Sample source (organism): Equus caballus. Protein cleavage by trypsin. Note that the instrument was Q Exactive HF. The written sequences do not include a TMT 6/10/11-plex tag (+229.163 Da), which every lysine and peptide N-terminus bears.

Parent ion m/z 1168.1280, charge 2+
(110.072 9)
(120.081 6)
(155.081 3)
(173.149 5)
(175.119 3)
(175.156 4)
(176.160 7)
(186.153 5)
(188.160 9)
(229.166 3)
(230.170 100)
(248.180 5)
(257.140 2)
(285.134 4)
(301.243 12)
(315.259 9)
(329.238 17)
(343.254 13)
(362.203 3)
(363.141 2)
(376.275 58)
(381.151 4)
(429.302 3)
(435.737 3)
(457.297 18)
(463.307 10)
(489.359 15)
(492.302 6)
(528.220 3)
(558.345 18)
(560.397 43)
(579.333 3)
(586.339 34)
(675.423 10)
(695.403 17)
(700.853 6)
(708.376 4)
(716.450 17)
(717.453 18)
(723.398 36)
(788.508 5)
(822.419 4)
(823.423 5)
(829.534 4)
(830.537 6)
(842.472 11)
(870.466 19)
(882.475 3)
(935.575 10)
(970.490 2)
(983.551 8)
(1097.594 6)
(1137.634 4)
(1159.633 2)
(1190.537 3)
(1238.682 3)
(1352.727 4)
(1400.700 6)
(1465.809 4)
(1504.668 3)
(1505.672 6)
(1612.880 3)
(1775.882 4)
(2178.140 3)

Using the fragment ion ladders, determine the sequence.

Precursor at m/z 1168.1280 and 2+, hence neutral mass 2334.241 Da.

y series, read from the C-terminus, beginning at water plus a proton (19.018):
y1 376.275: +357.257 = K(+229.16)
y2 489.359: +113.084 = L/I
y3 560.397: +71.038 = A
y4 675.423: +115.026 = D
y5 788.508: +113.085 = L/I
y6 935.575: +147.067 = F
y8 1137.634: +202.059 = a mass that would fit A + M, or C + V, or D + S
y9 1238.682: +101.048 = T
y10 1352.727: +114.045 = N
y11 1465.809: +113.082 = L/I
y12 1612.880: +147.071 = F
How far from the last y ion to MH+? 722.37 = an unassigned stretch

b ladder, starting at 1.007 for a proton, read from the N-terminus:
b1 343.254: +342.247 = L/I with the terminal +229.16
b2 457.297: +114.043 = N
b3 586.339: +129.042 = E
b4 723.398: +137.059 = H
b5 870.466: +147.068 = F
b6 983.551: +113.085 = L/I
b7 1097.594: +114.043 = N
b 1400.700: +303.106 = an unassigned stretch
b 1775.882: +375.182 = an unassigned stretch
Delta (MH+ - H2O - last b): 541.36 = an unassigned stretch

These steps get as far as LNEHFLNT(202.059 Da)FLDALK, leaving the gaps open. Each L may be isoleucine.

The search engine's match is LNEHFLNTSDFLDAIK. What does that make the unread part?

The gap of 202.059 is SD, calculated 202.059.
The peptide's calculated mass is 2334.263 Da.

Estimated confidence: firm
Ion assignments: 110.072 = imm H, 120.081 = imm F, 230.170 = cleaved tag, 257.140 = int(HF-CO), 285.134 = int(HF), 315.259 = a(1), 343.254 = b(1), 363.141 = int(NEH-H2O), 376.275 = y(1), 381.151 = int(NEH), 429.302 = a(2), 457.297 = b(2), 489.359 = y(2), 528.220 = int(NEHF), 558.345 = a(3), 560.397 = y(3), 586.339 = b(3), 675.423 = y(4), 695.403 = a(4), 700.853 = b(10)(2+), 723.398 = b(4), 788.508 = y(5), 822.419 = b(12)-NH3(2+), 842.472 = a(5), 870.466 = b(5), 935.575 = y(6), 983.551 = b(6), 1097.594 = b(7), 1137.634 = y(8), 1159.633 = p-NH3(2+), 1238.682 = y(9), 1352.727 = y(10), 1400.700 = b(10), 1465.809 = y(11), 1612.880 = y(12), 1775.882 = b(13)